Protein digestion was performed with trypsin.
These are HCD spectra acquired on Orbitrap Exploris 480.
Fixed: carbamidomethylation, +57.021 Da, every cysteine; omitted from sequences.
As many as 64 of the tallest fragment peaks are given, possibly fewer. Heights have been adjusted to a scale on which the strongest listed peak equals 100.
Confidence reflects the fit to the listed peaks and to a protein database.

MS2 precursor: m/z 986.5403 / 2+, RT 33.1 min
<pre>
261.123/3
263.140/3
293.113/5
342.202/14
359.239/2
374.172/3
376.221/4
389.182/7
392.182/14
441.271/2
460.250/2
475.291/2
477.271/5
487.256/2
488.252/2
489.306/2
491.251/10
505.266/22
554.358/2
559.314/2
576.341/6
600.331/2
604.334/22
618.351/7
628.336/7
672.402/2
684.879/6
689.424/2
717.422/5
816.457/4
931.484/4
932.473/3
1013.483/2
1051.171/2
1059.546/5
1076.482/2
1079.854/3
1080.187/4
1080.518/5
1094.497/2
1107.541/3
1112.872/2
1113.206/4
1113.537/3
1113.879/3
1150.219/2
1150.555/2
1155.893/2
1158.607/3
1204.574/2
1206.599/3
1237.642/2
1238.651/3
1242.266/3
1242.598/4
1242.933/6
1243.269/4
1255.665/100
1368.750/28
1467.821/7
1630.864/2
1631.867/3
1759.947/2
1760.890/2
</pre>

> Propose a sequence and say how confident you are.
IVEYVLPVQDEQSLLAR
Match confidence: 99%

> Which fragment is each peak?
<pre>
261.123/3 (?)
263.140/3 (int(YV))
293.113/5 (int(EY))
342.202/14 (b3)
359.239/2 (y3)
374.172/3 (int(VEY-H2O))
376.221/4 (int(YVL))
389.182/7 (?)
392.182/14 (int(VEY))
441.271/2 (?)
460.250/2 (?)
475.291/2 (?)
477.271/5 (a4)
487.256/2 (b4-H2O)
488.252/2 (?)
489.306/2 (?)
491.251/10 (int(VEYV))
505.266/22 (b4)
554.358/2 (?)
559.314/2 (?)
576.341/6 (a5)
600.331/2 (?)
604.334/22 (b5)
618.351/7 (?)
628.336/7 (y11++)
672.402/2 (?)
684.879/6 (y12++)
689.424/2 (a6)
717.422/5 (b6)
816.457/4 (y7)
931.484/4 (y8)
932.473/3 (?)
1013.483/2 (?)
1051.171/2 (?)
1059.546/5 (y9)
1076.482/2 (?)
1079.854/3 (?)
1080.187/4 (?)
1080.518/5 (?)
1094.497/2 (?)
1107.541/3 (?)
1112.872/2 (?)
1113.206/4 (?)
1113.537/3 (?)
1113.879/3 (?)
1150.219/2 (?)
1150.555/2 (?)
1155.893/2 (?)
1158.607/3 (y10)
1204.574/2 (?)
1206.599/3 (?)
1237.642/2 (y11-H2O)
1238.651/3 (y11-NH3)
1242.266/3 (?)
1242.598/4 (?)
1242.933/6 (?)
1243.269/4 (?)
1255.665/100 (y11)
1368.750/28 (y12)
1467.821/7 (y13)
1630.864/2 (y14)
1631.867/3 (y14 13C)
1759.947/2 (?)
1760.890/2 (?)
</pre>

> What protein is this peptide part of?
Uncharacterized protein (MXAN_4602, Q1D3K3), residues 5 to 21.

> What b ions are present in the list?
b3, b4, b5 and b6.

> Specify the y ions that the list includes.
y3, y7, y8, y9, y10, y11, y12, y13 and y14.

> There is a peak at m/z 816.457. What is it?
The identity of the m/z 816.457 peak is y7: the last 7 residues (EQSLLAR), charge 1+.